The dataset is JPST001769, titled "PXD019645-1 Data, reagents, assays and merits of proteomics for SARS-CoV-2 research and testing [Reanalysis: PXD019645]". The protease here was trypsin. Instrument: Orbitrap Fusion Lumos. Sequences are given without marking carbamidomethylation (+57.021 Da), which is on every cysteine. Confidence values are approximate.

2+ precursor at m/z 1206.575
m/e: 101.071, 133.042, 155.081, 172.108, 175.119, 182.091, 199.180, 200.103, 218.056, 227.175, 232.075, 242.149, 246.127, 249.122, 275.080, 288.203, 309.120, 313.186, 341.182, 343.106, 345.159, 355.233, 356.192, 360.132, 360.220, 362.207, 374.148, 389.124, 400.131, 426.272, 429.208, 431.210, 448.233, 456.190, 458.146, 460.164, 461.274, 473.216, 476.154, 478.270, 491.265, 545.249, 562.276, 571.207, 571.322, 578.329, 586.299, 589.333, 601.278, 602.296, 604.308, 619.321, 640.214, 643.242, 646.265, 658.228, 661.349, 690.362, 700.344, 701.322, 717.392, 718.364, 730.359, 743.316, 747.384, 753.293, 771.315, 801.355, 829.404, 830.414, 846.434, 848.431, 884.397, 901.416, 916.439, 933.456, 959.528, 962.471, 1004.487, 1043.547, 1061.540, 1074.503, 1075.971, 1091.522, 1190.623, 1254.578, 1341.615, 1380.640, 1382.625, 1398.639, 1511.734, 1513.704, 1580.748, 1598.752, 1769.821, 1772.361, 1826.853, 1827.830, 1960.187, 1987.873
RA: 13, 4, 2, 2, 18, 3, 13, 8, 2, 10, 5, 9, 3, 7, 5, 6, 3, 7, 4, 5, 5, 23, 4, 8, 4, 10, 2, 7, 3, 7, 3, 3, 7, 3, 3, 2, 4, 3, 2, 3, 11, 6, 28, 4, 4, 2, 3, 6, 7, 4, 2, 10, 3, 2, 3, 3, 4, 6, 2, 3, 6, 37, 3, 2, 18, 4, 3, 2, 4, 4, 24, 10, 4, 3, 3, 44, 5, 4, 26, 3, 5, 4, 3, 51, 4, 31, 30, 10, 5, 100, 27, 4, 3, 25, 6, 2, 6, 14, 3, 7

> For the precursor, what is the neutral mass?
Take the m/z, subtract 1.00728, multiply what remains by 2, and you get 2411.135 Da.

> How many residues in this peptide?
23 amino acid residues.

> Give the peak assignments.
Imm-Q (101.07), Imm-C(cam) (133.04), internal QA-CO (172.11), y1 (175.12), a2 (199.18), internal QA (200.10), b2 (227.18), internal AC (232.08), internal LQ (242.15), internal NC (275.08), y2 (288.20), internal LQA (313.19), b3 (355.23), internal QAC (360.13), internal VNC (374.15), internal CGGN (389.12), b4 (426.27), y3-NH3 (431.21), y3 (448.23), internal LQAC (473.22), y4-NH3 (545.25), y4 (562.28), b5 (586.30), y5 (661.35), b7 (700.34), y6 (718.36), y7-NH3 (829.40), y7 (846.43), b9-NH3 (884.40), b9 (901.42), y8-NH3 (916.44), y8 (933.46), y9 (1004.49), y10-NH3 (1074.50), y10 (1091.52), y11 (1254.58), y12 (1341.62), y13-H2O (1380.64), y13 (1398.64), y14 (1511.73), y15-H2O (1580.75), y15 (1598.75), y17 (1769.82), y18 (1826.85)

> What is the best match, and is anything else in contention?
ILQACGGNSLGSYSASQGVNCIR
Match confidence: 99%

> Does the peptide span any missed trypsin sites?
There are none.

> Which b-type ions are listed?
b2, b3, b4, b5, b7 and b9.

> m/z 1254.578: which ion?
Identity of m/z 1254.578: y11 - the last 11 residues (YSASQGVNCIR), charge 1+.

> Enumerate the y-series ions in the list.
y1, y2, y3, y4, y5, y6, y7, y8, y9, y10, y11, y12, y13, y14, y15, y17 and y18.